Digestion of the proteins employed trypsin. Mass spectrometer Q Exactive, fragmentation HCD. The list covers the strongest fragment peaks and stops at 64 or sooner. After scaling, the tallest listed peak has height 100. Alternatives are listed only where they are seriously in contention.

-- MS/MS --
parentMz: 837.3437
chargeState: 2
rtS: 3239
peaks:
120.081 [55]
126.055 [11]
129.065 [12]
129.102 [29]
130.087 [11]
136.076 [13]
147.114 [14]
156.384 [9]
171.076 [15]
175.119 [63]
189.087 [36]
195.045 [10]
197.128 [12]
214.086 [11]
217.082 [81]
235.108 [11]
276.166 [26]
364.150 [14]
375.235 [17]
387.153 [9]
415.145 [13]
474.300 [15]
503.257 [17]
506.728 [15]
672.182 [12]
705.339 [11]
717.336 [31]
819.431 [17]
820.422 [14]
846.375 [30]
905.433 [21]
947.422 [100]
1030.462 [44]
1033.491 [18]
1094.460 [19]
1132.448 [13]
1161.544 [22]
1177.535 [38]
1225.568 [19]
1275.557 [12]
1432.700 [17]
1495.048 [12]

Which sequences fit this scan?
SETDFM(ox)TEY(ph)VVTR
Conf.: 0.99
Alternative assignments: none close

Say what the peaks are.
mz,ion
175.119,y1 +R
276.166,y2 +T
375.235,y3 +V
474.300,y4 +V
717.336,y5 +Y(ph)
846.375,y6 +E
947.422,y7 +T
1094.460,y8 +M(ox)
217.082,b2 +SE
1030.462,y8-CH4SO
1177.535,y9-CH4SO
415.145,b4-H2O
189.087,a2
364.150,internal TDF
120.081,immonium F
136.076,immonium Y